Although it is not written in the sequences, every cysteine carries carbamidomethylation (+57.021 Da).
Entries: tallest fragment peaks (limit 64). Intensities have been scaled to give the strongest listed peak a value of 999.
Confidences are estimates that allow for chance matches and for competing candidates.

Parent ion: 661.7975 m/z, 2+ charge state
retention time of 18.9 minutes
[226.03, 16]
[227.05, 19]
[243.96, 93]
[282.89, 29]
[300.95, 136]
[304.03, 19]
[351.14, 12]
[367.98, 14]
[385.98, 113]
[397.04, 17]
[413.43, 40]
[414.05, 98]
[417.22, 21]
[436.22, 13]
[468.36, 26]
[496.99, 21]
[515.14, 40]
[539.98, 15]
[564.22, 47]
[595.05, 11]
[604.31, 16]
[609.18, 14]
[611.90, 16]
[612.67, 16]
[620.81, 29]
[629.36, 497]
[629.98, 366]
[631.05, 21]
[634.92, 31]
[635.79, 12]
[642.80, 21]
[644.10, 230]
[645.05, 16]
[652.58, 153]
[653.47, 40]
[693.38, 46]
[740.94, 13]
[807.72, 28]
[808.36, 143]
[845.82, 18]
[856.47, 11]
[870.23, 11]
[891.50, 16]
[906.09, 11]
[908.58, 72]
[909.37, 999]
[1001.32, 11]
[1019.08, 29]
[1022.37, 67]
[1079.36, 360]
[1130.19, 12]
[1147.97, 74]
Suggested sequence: DQGITDEM[Oxidation]LER - near certain
Molecular formula: C52H87N15O23S | Theoretical neutral mass: 1321.5820 Da | Error: -1.2 ppm | Intensity explained: 65% | Bond coverage: 8 of 10 | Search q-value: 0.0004 | Protein: Aldehyde-alcohol dehydrogenase (C8U37_1337, A0A2T5I843) | Protein positions: 820-830 | Species: Trichococcus patagoniensis | Order taken from the database: D1-Q2, E10-R11
Interpreted peaks:
243.96: b2
282.89: b3-H2O
300.95: b3
304.03: y2
385.98: a4
414.05: b4
417.22: y3
496.99: b5-H2O
515.14: b5
564.22: y4
629.98: b6
631.05: b6 isotope
652.58: precursor-H2O++
808.36: y6
909.37: y7
1022.37: y8
1079.36: y9

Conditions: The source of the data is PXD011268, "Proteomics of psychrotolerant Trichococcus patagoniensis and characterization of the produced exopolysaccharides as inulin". Species of origin: Trichococcus patagoniensis. Cells lysed by French press; 40 µg protein run briefly on SDS gel, Coomassie stained, reduced and carbamidomethylated, cut into 4 slices, in-gel trypsin digestion; nanoLC–LTQ-Orbitrap XL MS/MS. Recorded for this sample: strain: DSM 18806T; material: cells; treatment: growth at 30 °C; extract: French press lysate, in-gel tryptic digest; fraction: gel slice a. Peptides were generated by digestion with trypsin. The experiment used CID for fragmentation. The fragment scans are low resolution (about ±0.5 m/z).